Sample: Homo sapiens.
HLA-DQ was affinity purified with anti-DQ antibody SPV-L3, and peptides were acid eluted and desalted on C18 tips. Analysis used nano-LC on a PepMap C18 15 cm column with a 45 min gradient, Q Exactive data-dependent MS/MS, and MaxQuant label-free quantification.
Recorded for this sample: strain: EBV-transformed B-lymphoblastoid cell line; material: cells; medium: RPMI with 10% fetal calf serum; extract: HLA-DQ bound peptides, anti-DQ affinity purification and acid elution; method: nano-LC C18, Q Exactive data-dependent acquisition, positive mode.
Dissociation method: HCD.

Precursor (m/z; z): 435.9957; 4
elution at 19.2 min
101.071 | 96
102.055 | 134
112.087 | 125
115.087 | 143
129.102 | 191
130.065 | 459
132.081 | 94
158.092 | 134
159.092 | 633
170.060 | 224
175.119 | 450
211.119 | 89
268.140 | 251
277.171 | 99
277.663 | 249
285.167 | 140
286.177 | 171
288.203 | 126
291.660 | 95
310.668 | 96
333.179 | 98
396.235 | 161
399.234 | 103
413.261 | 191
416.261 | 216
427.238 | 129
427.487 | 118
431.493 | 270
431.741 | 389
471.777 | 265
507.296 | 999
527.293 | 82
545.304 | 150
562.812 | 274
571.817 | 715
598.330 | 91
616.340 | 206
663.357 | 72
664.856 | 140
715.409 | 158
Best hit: QRKWEAARVAEQLR (almost certain, 99%)
PTMs: none; Formula: C75H125N27O21; Intensity explained: 76%; Cleavages seen: 11 of 13; Measured neutral mass: 1739.954 Da
Peak annotations:
101.071 | 96 "a1"
102.055 | 134 "E immonium"
112.087 | 125 "R-17 immonium"
115.087 | 143 "?"
129.102 | 191 "?"
130.065 | 459 "?"
132.081 | 94 "?"
158.092 | 134 "y1-17"
159.092 | 633 "W immonium"
170.060 | 224 "?"
175.119 | 450 "y1"
211.119 | 89 "?"
268.140 | 251 "b2-17"
277.171 | 99 "?"
277.663 | 249 "?"
285.167 | 140 "b2"
286.177 | 171 "?"
288.203 | 126 "y2"
291.660 | 95 "b4-17^2"
310.668 | 96 "?"
333.179 | 98 "?"
396.235 | 161 "b3-17"
399.234 | 103 "y3-17"
413.261 | 191 "b3"
416.261 | 216 "y3"
427.238 | 129 "?"
427.487 | 118 "?"
431.493 | 270 "prec-18^4"
431.741 | 389 "prec-17^4"
471.777 | 265 "y8^2"
507.296 | 999 "y9^2"
527.293 | 82 "y4-18"
545.304 | 150 "y4"
562.812 | 274 "y10-18^2"
571.817 | 715 "y10^2"
598.330 | 91 "y5-18"
616.340 | 206 "y5"
663.357 | 72 "b11^2"
664.856 | 140 "y11^2"
715.409 | 158 "y6"